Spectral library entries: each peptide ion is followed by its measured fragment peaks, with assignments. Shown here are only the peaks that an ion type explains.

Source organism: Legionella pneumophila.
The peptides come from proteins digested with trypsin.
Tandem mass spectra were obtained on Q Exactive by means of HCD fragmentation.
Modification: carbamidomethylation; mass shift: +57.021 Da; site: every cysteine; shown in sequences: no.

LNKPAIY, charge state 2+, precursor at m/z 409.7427
136.076	68.2 "immonium Y"
182.081	100.0 "y1"
282.181	23.4 "int(PAI)"
463.255	20.9 "y4"
496.324	9.4 "a5"
507.293	15.1 "b5-NH3"
524.319	23.6 "b5"
591.349	14.0 "y5"
637.404	11.8 "b6"
705.393	17.8 "y6"
Est. probability: 99%

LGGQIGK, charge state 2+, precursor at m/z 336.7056
101.071	6.5 "immonium Q"
115.050	1.7 "int(GG)"
129.102	4.8 "y1-H2O"
130.086	2.0 "y1-NH3"
143.118	6.3 "a2"
147.113	3.5 "y1"
171.113	9.2 "b2"
186.087	4.2 "int(GQ)"
186.124	3.2 "y2-H2O"
204.134	18.2 "y2"
243.109	25.7 "int(GGQ)"
317.218	17.1 "y3"
328.198	4.3 "a4"
339.166	1.4 "b4-NH3"
356.193	7.2 "b4"
427.266	1.3 "y4-H2O"
428.250	2.3 "y4-NH3"
445.277	1.3 "y4"
502.298	17.7 "y5"
542.292	2.2 "y6-NH3"
559.320	100.0 "y6"
Est. probability: 99%

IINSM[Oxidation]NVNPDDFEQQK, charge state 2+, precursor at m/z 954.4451
147.113	7.0 "y1"
199.181	30.4 "a2"
227.175	20.6 "b2"
258.145	7.6 "y2-NH3"
275.171	8.1 "y2"
341.218	12.4 "b3"
349.117	11.6 "int(NSM[Oxidation])"
385.219	10.1 "y3-H2O"
386.203	10.1 "y3-NH3"
403.230	9.1 "y3"
428.250	5.9 "b4"
448.186	6.2 "int(SM[Oxidation]NV)"
463.161	8.3 "int(NSM[Oxidation]N)"
532.273	12.6 "y4"
679.341	18.4 "y5"
771.370	7.8 "b7-NH3"
788.397	11.0 "b7"
794.368	16.1 "y6"
902.441	6.0 "b8"
909.395	7.6 "y7"
1006.448	100.0 "y8"
1103.465	9.2 "y9-NH3"
1120.491	62.3 "y9"
1219.559	10.7 "y10"
1333.602	15.1 "y11"
Est. probability: 99%